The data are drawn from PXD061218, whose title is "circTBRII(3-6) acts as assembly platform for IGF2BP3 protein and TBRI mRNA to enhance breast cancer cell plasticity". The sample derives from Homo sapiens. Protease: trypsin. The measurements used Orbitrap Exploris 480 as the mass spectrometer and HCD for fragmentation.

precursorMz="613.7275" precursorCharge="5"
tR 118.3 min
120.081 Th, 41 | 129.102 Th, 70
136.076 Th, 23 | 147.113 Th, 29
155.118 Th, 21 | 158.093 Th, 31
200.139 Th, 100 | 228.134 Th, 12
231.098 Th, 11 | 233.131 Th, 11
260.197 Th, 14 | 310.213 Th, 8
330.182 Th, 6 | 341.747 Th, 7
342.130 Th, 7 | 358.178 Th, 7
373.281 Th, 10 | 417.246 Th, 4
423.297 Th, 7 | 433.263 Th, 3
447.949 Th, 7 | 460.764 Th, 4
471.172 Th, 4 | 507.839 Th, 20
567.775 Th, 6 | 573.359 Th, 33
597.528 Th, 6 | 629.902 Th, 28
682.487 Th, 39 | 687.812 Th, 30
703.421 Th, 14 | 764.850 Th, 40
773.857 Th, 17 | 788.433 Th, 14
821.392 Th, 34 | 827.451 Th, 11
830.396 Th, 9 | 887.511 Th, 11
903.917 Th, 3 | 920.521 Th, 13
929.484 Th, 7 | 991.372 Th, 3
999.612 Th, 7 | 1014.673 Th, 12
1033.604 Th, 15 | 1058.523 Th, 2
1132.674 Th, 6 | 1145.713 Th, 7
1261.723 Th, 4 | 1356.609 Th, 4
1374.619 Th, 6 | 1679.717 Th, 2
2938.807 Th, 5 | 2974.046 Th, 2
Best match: EETEELKRFDDPGLM[+15.9949]LMGFKPLVLLK
P(correct): 90%
Lower-ranked matches: -
Calculated mass: 3063.6025 Da
Mass error: -0.4 ppm
Share of listed intensity explained: 59%
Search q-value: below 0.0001
From protein: X-ray repair cross-complementing protein 6 (XRCC6, P12956)
Position in protein: 332-357
Precursor neutral mass: 3063.601 Da
Stretches of unproven order: E1-G13, G18-K20, P21-V23
Peak identities:
129.10,y1-H2O+
120.08,immonium F
764.85,b13-H2O++
682.49,y6+
821.39,b14-H2O++
573.36,y10++
687.81,b11-H2O++
147.11,y1+
629.90,y11++
507.84,y9++
773.86,b13++
703.42,y12++
260.20,y2+
1014.67,y9+
231.10,a2+
373.28,y3+
830.40,b14++
310.21,PLV internal
423.30,PLVL internal
342.13,b3-H2O+
341.75,y6++
1145.71,y10+
1374.62,b11-H2O+
471.17,b4-H2O+
903.92,b15++